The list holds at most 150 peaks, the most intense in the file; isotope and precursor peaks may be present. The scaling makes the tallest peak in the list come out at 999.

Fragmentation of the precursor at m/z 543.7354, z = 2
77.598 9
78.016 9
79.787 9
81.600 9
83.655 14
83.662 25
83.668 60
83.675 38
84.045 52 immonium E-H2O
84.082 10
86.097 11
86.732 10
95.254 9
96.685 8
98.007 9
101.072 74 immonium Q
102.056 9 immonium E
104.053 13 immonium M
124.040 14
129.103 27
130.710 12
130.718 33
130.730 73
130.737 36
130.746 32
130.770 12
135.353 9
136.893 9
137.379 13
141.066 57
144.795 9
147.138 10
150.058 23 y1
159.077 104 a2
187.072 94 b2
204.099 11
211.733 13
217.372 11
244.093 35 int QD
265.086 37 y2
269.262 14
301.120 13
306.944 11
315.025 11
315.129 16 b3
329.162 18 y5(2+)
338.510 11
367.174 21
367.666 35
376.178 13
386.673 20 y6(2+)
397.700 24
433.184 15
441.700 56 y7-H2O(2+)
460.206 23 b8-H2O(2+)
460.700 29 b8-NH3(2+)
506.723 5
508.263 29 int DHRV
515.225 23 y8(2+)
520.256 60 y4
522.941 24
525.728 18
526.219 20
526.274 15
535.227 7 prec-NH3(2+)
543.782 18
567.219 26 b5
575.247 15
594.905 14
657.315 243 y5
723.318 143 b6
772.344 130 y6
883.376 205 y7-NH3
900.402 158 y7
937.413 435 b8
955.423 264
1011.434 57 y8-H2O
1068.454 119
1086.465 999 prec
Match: GEQDHRVDM (0.99)
Mods: none
Theoretical neutral mass: 1085.4560 Da
Intensity explained: 71%
Bond coverage: 8 of 8
Source protein: BCL2/adenovirus E1B 19 kDa protein-interacting protein 2 (BNIP2, Q12982)
Precursor neutral mass: 1085.456 Da
Residues whose order the peaks leave open: none

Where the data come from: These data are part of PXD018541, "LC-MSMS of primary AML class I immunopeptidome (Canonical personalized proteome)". In terms of species, the sample is from Homo sapiens. No protease was added before measurement. The mass spectrometer was Q Exactive HF.